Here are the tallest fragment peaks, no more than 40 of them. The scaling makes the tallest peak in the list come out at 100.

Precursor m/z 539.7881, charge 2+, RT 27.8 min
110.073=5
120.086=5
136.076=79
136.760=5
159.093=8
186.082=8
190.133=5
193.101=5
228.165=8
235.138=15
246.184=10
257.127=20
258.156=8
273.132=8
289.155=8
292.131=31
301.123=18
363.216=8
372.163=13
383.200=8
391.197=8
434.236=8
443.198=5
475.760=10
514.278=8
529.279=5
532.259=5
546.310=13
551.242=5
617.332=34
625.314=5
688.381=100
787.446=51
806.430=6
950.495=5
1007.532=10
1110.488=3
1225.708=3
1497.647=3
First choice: AGYVAANWVK - 0.99
Formula: C51H75N13O13
Monoisotopic mass: 1077.5607 Da
Matched intensity: 69%
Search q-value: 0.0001
Measured neutral mass: 1077.562 Da
Order not shown by the fragments: N7-W8, V9-K10
Annotation:
y2: 246.18
y4: 546.31
y5: 617.33
y6: 688.38
y7: 787.45
y8: 950.50
y8++: 475.76
y9: 1007.53
b3: 292.13
b4: 391.20
y4-NH3: 529.28
int. AAN: 257.13
Imm-Y: 136.08
Imm-W: 159.09

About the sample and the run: Conditions of this sample: organism: Hordeum vulgare; strain: Golden Promise; material: embryo; extract: phosphopeptide enrichment (HAMMOC, titania). Proteolysis was carried out with trypsin. Mass spectrometer used: TripleTOF 5600.